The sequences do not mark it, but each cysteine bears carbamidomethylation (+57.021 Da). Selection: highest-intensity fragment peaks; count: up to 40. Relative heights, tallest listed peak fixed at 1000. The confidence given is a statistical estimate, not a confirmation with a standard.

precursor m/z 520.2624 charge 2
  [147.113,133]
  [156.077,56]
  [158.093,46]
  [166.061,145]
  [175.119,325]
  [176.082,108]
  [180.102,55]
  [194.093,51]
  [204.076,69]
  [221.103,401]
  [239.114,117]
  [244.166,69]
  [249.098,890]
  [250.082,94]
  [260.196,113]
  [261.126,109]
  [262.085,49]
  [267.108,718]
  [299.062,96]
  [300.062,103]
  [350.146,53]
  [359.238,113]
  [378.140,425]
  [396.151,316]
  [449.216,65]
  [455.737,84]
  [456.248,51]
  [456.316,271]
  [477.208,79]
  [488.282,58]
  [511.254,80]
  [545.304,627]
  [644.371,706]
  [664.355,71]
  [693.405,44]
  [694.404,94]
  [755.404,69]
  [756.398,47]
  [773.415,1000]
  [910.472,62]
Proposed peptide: EHEVGEAIR
Estimated confidence: 99%
Modifications: none
Formula: C43H70N14O16
Theoretical neutral mass: 1038.5094 Da
Matched intensity: 71%
Cleavages seen: 7 of 8
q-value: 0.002
Species: Rattus norvegicus
Observed mass: 1038.510 Da
Residues the ladder does not order: A7-I8
Ion assignments:
  [147.113,133] (?)
  [156.077,56] (?)
  [158.093,46] (y1-NH3)
  [166.061,145] (?)
  [175.119,325] (y1)
  [176.082,108] (?)
  [180.102,55] (?)
  [194.093,51] (?)
  [204.076,69] (?)
  [221.103,401] (?)
  [239.114,117] (a2)
  [244.166,69] (?)
  [249.098,890] (b2-H2O)
  [250.082,94] (?)
  [260.196,113] (?)
  [261.126,109] (?)
  [262.085,49] (?)
  [267.108,718] (b2)
  [299.062,96] (?)
  [300.062,103] (?)
  [350.146,53] (?)
  [359.238,113] (y3)
  [378.140,425] (b3-H2O)
  [396.151,316] (b3)
  [449.216,65] (?)
  [455.737,84] (y8^2+)
  [456.248,51] (?)
  [456.316,271] (?)
  [477.208,79] (b4-H2O)
  [488.282,58] (y4)
  [511.254,80] (precursor-H2O^2+)
  [545.304,627] (y5)
  [644.371,706] (y6)
  [664.355,71] (?)
  [693.405,44] (?)
  [694.404,94] (?)
  [755.404,69] (y7-H2O)
  [756.398,47] (?)
  [773.415,1000] (y7)
  [910.472,62] (y8)

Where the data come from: Sample origin: Rattus norvegicus. Conditions of this sample: strain: Sprague-Dawley; material: liver; treatment: disulfiram; dose: 100 mg/kg body weight; medium: standard diet; time: 12 weeks. Proteolytic enzyme: trypsin. The instrument in this experiment was Q Exactive; ions were fragmented by HCD.